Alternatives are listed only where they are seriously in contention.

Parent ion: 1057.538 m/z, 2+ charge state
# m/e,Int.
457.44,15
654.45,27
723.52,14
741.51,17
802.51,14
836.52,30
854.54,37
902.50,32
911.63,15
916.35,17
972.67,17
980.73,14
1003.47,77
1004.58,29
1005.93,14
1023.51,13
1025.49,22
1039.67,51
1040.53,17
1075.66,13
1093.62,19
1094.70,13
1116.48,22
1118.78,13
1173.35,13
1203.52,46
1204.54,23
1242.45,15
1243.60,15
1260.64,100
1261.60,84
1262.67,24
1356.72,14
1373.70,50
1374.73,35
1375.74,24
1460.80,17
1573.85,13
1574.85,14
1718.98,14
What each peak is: 654.45 = y5, 902.50 = y7, 1003.47 = y8, 1116.48 = y9, 1203.52 = y10, 1260.64 = y11, 1373.70 = y12, 1573.85 = y14, 972.67 = y18++, 741.51 = b8, 854.54 = b9, 911.63 = b10, 1460.80 = b15, 1243.60 = y11-NH3, 1356.72 = y12-NH3, 723.52 = b8-H2O, 836.52 = b9-H2O, 1093.62 = b12-H2O, 1004.58 = y8 13C, 1094.70 = b12-H2O 13C, 1204.54 = y10 13C, 1261.60 = y11 13C, 1374.73 = y12 13C, 1574.85 = y14 13C
Leading candidate: GLLAGESLLGSLTTM(ox)EQSYK
Probability correct: 99%
Lower-ranked matches: nothing close
Modified residues: oxidation on M15
Molecular formula: C91H152N22O33S
Matched intensity: 72%
Precursor neutral mass: 2113.061 Da
Stretches of unproven order: G1-L2, L3-E6, S7-L8, T14-M15, E16-K20

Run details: Species in the dataset: Bathymodiolus thermophilus and Bathymodiolus azoricus. The sample: material: gill tissue. Digestion: trypsin. Fragment tolerance: 0.5 m/z.